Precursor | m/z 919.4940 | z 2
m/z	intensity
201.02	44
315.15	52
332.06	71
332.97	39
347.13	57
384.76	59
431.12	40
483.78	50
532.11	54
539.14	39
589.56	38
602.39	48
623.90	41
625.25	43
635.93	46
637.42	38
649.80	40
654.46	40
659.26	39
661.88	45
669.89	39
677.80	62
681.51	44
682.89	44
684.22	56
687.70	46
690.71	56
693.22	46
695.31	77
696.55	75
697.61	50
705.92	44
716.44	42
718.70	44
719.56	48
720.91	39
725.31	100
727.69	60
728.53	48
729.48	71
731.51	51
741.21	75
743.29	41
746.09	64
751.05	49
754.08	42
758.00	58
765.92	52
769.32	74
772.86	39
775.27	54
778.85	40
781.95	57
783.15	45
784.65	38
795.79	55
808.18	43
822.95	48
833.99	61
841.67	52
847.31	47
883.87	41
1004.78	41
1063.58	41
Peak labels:
332.06	y3
431.12	y4
695.31	y6
1063.58	y10
347.13	b3
775.27	b7
201.02	b2-H2O
532.11	y5 or y10^2+
Candidate: FAQSLNNLGVVYTVQGK
Assignment confidence: about even

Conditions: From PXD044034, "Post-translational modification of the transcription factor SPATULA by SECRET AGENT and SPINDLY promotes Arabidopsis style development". Taxon: Arabidopsis thaliana. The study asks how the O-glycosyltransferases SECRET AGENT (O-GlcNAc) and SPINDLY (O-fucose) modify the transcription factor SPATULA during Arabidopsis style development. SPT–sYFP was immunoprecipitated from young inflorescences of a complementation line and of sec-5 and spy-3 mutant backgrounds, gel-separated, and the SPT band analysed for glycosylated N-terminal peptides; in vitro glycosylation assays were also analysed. Experimental condition: material: inflorescence. For digestion, trypsin was used. The measurements used Orbitrap Fusion as the mass spectrometer and HCD for fragmentation. Fragment m/z values are accurate only to about 0.5.